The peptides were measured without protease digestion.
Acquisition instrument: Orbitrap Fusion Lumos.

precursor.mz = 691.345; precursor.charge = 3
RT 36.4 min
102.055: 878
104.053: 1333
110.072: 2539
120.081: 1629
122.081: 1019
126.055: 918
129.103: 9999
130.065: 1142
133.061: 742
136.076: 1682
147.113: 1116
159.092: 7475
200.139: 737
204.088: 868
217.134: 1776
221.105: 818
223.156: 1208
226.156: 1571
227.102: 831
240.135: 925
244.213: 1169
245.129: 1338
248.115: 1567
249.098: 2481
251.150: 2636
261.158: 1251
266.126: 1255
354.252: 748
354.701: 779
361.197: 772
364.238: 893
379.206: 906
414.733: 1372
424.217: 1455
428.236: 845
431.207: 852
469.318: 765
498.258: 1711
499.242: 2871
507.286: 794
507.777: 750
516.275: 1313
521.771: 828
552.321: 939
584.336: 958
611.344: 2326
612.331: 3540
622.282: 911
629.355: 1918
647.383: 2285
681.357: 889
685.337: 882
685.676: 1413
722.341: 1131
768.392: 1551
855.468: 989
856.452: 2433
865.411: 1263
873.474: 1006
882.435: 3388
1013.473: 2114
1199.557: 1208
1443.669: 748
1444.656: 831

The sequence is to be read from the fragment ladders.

Precursor m/z 691.345, charge 3+, neutral mass 2071.013 Da.

y ladder (C-terminus first), start = water + proton (19.018):
y1 147.113: +128.095 = K
y2 261.158: +114.045 = N
y3 424.217: +163.059 = Y
y4 552.321: +128.104 = K
y5 681.357: +129.036 = E
y6 768.392: +87.035 = S
y7 882.435: +114.043 = N
y8 1013.473: +131.038 = M
y9 1199.557: +186.084 = W
y11 1443.669: +244.112 = perhaps F + P, or L/I + M (order unknown)
Whole peptide (MH+) minus the last y ion: 628.35 = a gap (residues unknown)

b series from the N-terminal end, starting value H+ (1.007):
b2 266.126: +265.119 = perhaps H + Q (order unknown)
b3 379.206: +113.080 = L/I
b4 516.275: +137.069 = H
b5 629.355: +113.080 = L/I
b7 873.474: +244.119 = perhaps F + P, or L/I + M (order unknown)

Sequence with mass gaps: (265.119 Da)LHL(244.119 Da)WMNSEKYNK. Leu and Ile weigh the same, so both are written L.

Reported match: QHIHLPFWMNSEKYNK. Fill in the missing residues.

QH accounts for the 265.119 gap (calc. 265.117).
PF accounts for the 244.119 gap (calc. 244.121).
Peptide mass: 2071.010 Da (calculated).

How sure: very high, 99%
Peak labels:
102.055: Imm-E
104.053: Imm-M
110.072: Imm-H
120.081: Imm-F
129.103: y1-H2O
136.076: Imm-Y
147.113: y1
159.092: Imm-W
217.134: int. PF-CO
223.156: int. HI-CO
245.129: int. PF
248.115: b2-H2O
249.098: b2-NH3
251.150: int. HI
261.158: y2
266.126: b2
354.701: b6-H2O 2+
361.197: b3-H2O
364.238: int. IHL
379.206: b3
424.217: y3
428.236: b7-H2O 2+
431.207: int. PFW
498.258: b4-H2O
499.242: b4-NH3
516.275: b4
521.771: b8-NH3 2+
552.321: y4
611.344: b5-H2O
612.331: b5-NH3
629.355: b5
681.357: y5
685.337: parent-H2O 3+
685.676: parent-NH3 3+
722.341: y11 2+
768.392: y6
855.468: b7-H2O
856.452: b7-NH3
865.411: y7-NH3
873.474: b7
882.435: y7
1013.473: y8
1199.557: y9
1443.669: y11